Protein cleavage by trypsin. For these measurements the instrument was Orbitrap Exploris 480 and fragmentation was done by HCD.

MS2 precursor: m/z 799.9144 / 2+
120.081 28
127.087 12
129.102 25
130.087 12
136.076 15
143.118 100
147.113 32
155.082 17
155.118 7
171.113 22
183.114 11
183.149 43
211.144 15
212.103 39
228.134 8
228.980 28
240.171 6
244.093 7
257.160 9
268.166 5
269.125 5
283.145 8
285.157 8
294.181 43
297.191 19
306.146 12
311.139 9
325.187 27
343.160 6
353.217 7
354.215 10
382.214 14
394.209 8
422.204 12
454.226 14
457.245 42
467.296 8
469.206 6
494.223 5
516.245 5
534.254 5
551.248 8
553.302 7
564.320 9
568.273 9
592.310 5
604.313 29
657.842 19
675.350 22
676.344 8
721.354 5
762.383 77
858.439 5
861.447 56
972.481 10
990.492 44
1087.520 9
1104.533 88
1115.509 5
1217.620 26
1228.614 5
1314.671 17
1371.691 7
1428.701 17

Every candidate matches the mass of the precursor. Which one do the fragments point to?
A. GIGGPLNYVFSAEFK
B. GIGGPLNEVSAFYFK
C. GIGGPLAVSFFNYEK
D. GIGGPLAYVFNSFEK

Candidate B: GIGGPLNEVSAFYFK.

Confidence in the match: 99%
Fragment matches: 120.081 = F immonium; 127.087 = internal-GP-CO; 129.102 = y1-H2O; 130.087 = y1-NH3; 136.076 = Y immonium; 143.118 = a2; 147.113 = y1; 155.082 = internal-GP; 171.113 = b2; 183.149 = internal-PL-CO; 211.144 = internal-PL; 212.103 = internal-GGP; 228.134 = b3; 244.093 = internal-NE; 257.160 = a4; 268.166 = internal-GPL; 283.145 = internal-FY-CO; 285.157 = b4; 294.181 = y2; 306.146 = internal-SAF; 311.139 = internal-FY; 325.187 = internal-PLN; 343.160 = internal-NEV; 354.215 = a5; 382.214 = b5; 454.226 = internal-PLNE; 457.245 = y3; 469.206 = internal-SAFY; 592.310 = b7-NH3; 604.313 = y4; 657.842 = y11^2+; 675.350 = y5; 721.354 = b8-NH3; 762.383 = y6; 861.447 = y7; 972.481 = y8-H2O; 990.492 = y8; 1087.520 = y9-NH3; 1104.533 = y9; 1217.620 = y10; 1314.671 = y11; 1371.691 = y12; 1428.701 = y13